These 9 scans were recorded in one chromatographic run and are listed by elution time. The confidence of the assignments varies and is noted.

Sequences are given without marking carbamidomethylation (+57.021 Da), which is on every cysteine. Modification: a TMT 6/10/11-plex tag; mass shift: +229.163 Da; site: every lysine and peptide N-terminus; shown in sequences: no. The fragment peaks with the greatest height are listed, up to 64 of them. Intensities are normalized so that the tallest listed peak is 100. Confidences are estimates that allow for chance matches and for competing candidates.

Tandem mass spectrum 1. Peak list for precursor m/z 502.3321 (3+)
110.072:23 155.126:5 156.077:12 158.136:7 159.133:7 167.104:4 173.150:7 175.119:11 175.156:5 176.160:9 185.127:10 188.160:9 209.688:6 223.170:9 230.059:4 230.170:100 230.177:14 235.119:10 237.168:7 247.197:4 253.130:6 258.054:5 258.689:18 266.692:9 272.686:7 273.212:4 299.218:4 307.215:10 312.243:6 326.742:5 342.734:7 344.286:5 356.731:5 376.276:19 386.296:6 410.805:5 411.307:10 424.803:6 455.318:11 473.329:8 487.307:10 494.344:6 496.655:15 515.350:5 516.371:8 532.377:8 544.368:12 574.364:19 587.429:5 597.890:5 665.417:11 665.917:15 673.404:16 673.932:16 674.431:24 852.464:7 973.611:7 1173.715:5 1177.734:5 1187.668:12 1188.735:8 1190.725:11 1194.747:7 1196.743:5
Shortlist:
- KLTGDRK, 75%
Peak annotations: whole tag (230.170), y1 (376.276), parent-NH3(3+) (496.655), b5(2+) (487.307), y2(2+) (266.692), y2 (532.377), b5 (973.611), y2-NH3 (515.350), b1 (587.429)

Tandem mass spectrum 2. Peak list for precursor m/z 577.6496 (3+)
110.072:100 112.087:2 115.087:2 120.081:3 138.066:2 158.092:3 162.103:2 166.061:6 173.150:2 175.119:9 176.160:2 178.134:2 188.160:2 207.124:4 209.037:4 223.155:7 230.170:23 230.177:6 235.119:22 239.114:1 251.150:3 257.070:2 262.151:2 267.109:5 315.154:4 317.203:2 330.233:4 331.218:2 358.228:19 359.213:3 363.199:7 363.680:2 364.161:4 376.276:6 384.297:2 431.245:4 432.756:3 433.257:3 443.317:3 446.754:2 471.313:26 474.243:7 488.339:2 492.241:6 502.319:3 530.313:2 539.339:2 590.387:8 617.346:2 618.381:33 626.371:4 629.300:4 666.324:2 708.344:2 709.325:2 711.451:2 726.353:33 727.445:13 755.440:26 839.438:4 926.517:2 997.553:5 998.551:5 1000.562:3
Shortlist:
- QLFHHLPHETSR, 99%
Share of listed intensity explained: 80% | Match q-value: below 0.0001 | Order taken from the database: none
Peak annotations: Imm-H (110.072), b3 (618.381), y6 (726.353), b2 (471.313), b4 (755.440), whole tag (230.170), int PH (235.119), b1 (358.228), a4 (727.445), y1 (175.119), a3 (590.387), int HL-CO (223.155), y3 (363.199), y4 (492.241), int HE (267.109), int PHE (364.161), y5 (629.300), int PH-CO (207.124), y7 (839.438), a1 (330.233), y5(2+) (315.154), a2 (443.317), y1-NH3 (158.092), Imm-F (120.081), int HL (251.150), y6-NH3 (709.325), Imm-R-NH3 (112.087), y6-H2O (708.344), b5(2+) (446.754), y6(2+) (363.680), y2 (262.151), int HE-CO (239.114)

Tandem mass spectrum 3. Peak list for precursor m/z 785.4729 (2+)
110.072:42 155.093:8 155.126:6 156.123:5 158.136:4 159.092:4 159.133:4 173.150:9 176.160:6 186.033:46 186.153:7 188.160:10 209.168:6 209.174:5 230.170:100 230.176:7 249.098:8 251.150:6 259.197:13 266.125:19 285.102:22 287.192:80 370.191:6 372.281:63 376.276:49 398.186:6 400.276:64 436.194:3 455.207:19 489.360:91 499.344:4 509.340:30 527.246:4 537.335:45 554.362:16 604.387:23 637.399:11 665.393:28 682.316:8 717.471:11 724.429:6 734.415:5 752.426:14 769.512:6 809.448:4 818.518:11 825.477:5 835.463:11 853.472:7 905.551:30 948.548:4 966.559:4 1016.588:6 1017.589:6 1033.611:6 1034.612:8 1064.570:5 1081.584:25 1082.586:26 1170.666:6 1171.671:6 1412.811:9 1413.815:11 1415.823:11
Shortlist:
- GIHQSTIDLK, 99%
Share of listed intensity explained: 76% | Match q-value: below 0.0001 | Order taken from the database: none
Peak annotations: whole tag (230.170), y2 (489.360), b1 (287.192), b2 (400.276), a2 (372.281), y1 (376.276), b3 (537.335), Imm-H (110.072), a3 (509.340), y6 (905.551), b4 (665.393), b8 13C (1082.586), b8 (1081.584), y3 (604.387), int HQ (266.125), b5 (752.426), a1 (259.197), y4 (717.471), a4 (637.399), b6-H2O (835.463), y5 (818.518), b6 (853.472), y7-NH3 13C (1017.589), y8 13C (1171.671), a5 (724.429), int IH (251.150), y8 (1170.666), y7 (1033.611), y7-NH3 (1016.588), a6 (825.477), b5-H2O (734.415), b7-H2O (948.548), b7 (966.559)

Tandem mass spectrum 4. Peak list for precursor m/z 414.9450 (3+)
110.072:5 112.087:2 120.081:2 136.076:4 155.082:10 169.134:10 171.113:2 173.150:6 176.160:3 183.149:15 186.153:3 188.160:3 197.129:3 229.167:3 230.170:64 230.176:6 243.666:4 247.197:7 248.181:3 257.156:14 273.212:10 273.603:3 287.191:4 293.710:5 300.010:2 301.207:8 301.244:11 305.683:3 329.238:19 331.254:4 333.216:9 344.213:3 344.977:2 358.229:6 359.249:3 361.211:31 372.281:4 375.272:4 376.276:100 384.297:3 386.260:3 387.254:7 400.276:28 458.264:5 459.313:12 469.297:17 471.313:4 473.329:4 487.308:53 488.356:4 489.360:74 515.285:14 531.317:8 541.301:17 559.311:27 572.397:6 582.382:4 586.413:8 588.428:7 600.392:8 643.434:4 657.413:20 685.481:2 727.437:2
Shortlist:
- VASLGPIK, 99%
Share of listed intensity explained: 61% | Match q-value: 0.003 | Order taken from the database: none
Peak annotations: y1 (376.276), y2 (489.360), whole tag (230.170), b3 (487.308), b2 (400.276), b5 (657.413), b1 (329.238), b3-H2O (469.297), a3 (459.313), a1 (301.244), int GP (155.082), y3 (586.413), b4 (600.392), a4 (572.397), y3(2+) (293.710), a2 (372.281), y4 (643.434), b4-H2O (582.382), y1-NH3 (359.249), int LG (171.113)

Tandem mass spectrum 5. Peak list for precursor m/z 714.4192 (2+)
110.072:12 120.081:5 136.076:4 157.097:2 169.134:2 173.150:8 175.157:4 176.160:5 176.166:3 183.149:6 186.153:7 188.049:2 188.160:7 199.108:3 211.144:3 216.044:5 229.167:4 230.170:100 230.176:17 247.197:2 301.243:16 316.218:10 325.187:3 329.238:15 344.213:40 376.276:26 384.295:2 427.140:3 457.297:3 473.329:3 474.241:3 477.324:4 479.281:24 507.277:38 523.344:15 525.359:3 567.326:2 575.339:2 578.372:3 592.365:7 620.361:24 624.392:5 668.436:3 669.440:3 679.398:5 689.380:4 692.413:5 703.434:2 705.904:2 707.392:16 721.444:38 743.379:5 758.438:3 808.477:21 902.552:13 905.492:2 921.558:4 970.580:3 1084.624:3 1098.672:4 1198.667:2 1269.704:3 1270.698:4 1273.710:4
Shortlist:
- NYLSPTFK, 99%
Share of listed intensity explained: 66% | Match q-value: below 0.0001 | Order taken from the database: none
Peak annotations: whole tag (230.170), b1 (344.213), b2 (507.277), y4 (721.444), y1 (376.276), a2 (479.281), b3 (620.361), y5 (808.477), b4 (707.392), y2 (523.344), a1 (316.218), a3 (592.365), Imm-F (120.081), a4 (679.398), y3 (624.392), b4-H2O (689.380), y6 (921.558), Imm-Y (136.076), y7 (1084.624), int PT (199.108), b6 (905.492), parent-NH3(2+) (705.904), y4-H2O (703.434)

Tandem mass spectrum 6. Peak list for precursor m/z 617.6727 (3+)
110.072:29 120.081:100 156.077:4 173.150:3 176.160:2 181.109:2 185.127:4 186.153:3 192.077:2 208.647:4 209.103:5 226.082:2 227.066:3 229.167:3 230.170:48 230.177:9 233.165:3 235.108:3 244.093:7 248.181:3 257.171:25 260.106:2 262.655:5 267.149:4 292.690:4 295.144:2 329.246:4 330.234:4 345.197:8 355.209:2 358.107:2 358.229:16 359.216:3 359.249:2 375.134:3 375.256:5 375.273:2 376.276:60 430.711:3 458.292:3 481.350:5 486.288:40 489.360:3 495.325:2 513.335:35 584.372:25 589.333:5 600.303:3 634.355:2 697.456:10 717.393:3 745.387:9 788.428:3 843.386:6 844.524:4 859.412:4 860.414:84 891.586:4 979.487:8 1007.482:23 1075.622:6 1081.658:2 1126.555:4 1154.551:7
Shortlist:
- QQMQDFFLAHK, 99%
Share of listed intensity explained: 85% | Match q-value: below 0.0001 | Order taken from the database: M3-Q4
Peak annotations: Imm-F (120.081), b5 (860.414), y1 (376.276), whole tag (230.170), b2 (486.288), y2 (513.335), Imm-H (110.072), y2(2+) (257.171), y3 (584.372), b6 (1007.482), b1 (358.229), y4 (697.456), b4 (745.387), a6 (979.487), int QD (244.093), b7 (1154.551), b5-NH3 (843.386), int AH (209.103), a3 (589.333), y3(2+) (292.690), int FF-CO (267.149), a7 (1126.555), a1 (330.234), int LA (185.127), y5 (844.524), a2 (458.292), int MQD (375.134), a4 (717.393), b3-NH3 (600.303), y2-H2O (495.325), int AH-CO (181.109), int QM (260.106), y1-NH3 (359.249), int FF (295.144)

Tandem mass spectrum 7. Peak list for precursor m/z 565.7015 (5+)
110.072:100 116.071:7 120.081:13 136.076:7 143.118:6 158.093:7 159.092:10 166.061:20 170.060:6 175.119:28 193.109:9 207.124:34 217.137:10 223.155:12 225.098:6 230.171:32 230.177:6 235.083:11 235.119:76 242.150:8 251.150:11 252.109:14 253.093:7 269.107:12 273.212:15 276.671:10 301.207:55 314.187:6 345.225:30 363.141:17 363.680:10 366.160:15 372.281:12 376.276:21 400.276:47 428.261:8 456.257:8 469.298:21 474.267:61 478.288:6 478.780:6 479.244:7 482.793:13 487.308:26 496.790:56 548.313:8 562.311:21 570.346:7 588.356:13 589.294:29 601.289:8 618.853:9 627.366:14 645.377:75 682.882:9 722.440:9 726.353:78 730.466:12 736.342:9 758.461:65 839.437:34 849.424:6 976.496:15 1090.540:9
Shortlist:
- AVSTGLPHMIQELQNHIHDEGLR, 99%
Share of listed intensity explained: 84% | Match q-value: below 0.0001 | Order taken from the database: P7-H8, E12-Q14, G21-L22
Peak annotations: Imm-H (110.072), y6 (726.353), int PH (235.119), b5 (645.377), b6 (758.461), y4 (474.267), b8(2+) (496.790), b1 (301.207), b2 (400.276), int PH-CO (207.124), y7 (839.437), whole tag (230.171), y3 (345.225), y5 (589.294), y1 (175.119), b3 (487.308), b3-H2O (469.298), b9(2+) (562.311), y8 (976.496), a1 (273.212), int PHM (366.160), b5-H2O (627.366), int NH (252.109), b4 (588.356), int HI-CO (223.155), a2 (372.281), int HM (269.107), a6 (730.466), int HI (251.150), y6(2+) (363.680), y9 (1090.540), int PHMIQE (736.342), b10(2+) (618.853), b11(2+) (682.882), y4-H2O (456.257), int IQ (242.150), y10-NH3(2+) (601.289), int LPHM (479.244), int HD (253.093), b4-H2O (570.346), y1-NH3 (158.093), int HD-CO (225.098)

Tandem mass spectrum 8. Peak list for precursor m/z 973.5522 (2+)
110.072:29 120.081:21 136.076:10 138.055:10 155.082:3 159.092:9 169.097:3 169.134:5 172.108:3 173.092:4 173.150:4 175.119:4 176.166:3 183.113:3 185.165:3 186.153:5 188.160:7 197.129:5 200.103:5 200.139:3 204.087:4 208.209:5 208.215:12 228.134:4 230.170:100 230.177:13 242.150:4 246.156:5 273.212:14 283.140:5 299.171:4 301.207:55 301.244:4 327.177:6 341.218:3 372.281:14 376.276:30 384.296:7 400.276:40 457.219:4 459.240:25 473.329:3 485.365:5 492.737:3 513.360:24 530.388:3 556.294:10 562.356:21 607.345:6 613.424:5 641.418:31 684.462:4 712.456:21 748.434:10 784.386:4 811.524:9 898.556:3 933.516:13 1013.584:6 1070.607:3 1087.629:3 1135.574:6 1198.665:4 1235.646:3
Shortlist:
- AVLQAVSDGQWWK, 99%
Share of listed intensity explained: 65% | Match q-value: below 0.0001 | Order taken from the database: none
Peak annotations: whole tag (230.170), b1 (301.207), b2 (400.276), b4 (641.418), y1 (376.276), b3 (513.360), b5 (712.456), y2 (562.356), a1 (273.212), a2 (372.281), y5 (933.516), y3 (748.434), b6 (811.524), Imm-W (159.092), b8 (1013.584), y7 (1135.574), a4 (613.424), a3 (485.365), int QA (200.103), a5 (684.462), int QAV (299.171), int LQ (242.150), b10 (1198.665), b9 (1070.607), int QA-CO (172.108), int VLQ (341.218), b7 (898.556)

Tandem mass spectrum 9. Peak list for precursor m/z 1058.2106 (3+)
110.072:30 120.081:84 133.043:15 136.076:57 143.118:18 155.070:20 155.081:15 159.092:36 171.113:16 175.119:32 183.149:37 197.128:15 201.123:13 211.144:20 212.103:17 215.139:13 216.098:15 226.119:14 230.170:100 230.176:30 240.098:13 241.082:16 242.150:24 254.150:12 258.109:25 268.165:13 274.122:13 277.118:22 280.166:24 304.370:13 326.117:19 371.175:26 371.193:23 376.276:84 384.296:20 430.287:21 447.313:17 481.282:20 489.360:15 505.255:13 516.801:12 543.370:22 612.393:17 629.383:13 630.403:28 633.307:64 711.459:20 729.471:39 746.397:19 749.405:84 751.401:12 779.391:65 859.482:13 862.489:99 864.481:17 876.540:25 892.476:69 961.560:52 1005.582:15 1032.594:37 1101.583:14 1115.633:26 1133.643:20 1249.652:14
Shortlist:
- SLLSVFEEDAGTLTDYTNQLLQAMQR, 99%
Share of listed intensity explained: 33% | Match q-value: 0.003 | Order taken from the database: S1-L2, E8-D9, A10-T17, N18-Q19, A23-Q25
Peak annotations: whole tag (230.170), Imm-F (120.081), y5 (633.307), Imm-Y (136.076), b5 (729.471), y1 (175.119), b4 (630.403), b6 (876.540), b3 (543.370), b2 (430.287), b5-H2O (711.459), y6 (746.397), b4-H2O (612.393), b7 (1005.582), y9 (1101.583), b9 (1249.652), y4 (505.255), y7 (859.482)

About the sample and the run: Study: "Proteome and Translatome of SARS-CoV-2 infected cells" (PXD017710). Biological source: Homo sapiens. Experimental condition: run type: fraction series; material: cells; fraction: 7. Enzyme: trypsin. Instrument: Q Exactive HF (fragmentation by HCD).